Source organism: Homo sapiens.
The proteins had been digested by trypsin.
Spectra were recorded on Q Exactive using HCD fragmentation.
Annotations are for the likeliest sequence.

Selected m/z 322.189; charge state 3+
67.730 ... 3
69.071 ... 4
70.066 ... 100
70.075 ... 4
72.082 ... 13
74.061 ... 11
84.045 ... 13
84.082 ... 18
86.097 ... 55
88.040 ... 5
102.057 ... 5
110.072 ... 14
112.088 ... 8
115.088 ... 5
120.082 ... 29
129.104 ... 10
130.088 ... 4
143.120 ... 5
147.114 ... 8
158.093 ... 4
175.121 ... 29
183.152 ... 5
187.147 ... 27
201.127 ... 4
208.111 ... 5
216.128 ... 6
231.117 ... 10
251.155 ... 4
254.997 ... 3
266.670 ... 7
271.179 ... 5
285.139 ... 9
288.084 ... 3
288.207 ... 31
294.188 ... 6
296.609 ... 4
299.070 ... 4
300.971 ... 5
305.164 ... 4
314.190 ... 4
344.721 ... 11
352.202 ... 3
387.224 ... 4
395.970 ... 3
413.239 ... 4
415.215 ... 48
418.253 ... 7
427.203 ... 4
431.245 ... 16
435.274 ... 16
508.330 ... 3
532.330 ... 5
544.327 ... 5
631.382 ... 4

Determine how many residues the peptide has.
The peptide is 7 residues long.

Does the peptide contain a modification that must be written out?
No reportable modification.

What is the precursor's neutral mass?
963.545 Da, obtained as 3 × (m/z − 1.00728).

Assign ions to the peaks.
y1 +R at 175.12; y2 +I at 288.21; y3 +F at 435.27; y4 +P at 532.33; y4^2 at 266.67; y5^2 +R at 344.72; y6^2 +F at 418.25; y1-17 at 158.09; y2-17 at 271.18; b3-18 at 415.22; b3-18^2 at 208.11; a1 at 102.06; imm(P) at 70.07; imm(E-18) at 84.05; imm(L/I) at 86.10; imm(R-17) at 112.09; imm(F) at 120.08

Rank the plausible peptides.
EFRPFIR, almost certain, 99%

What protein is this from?
Protein RER1 (RER1, O15258), residues 108 to 114.

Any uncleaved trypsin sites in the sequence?
Missed sites: 0.

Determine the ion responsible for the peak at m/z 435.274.
mz=435.274; ion=y3; description=the last 3 residues (FIR), charge 1+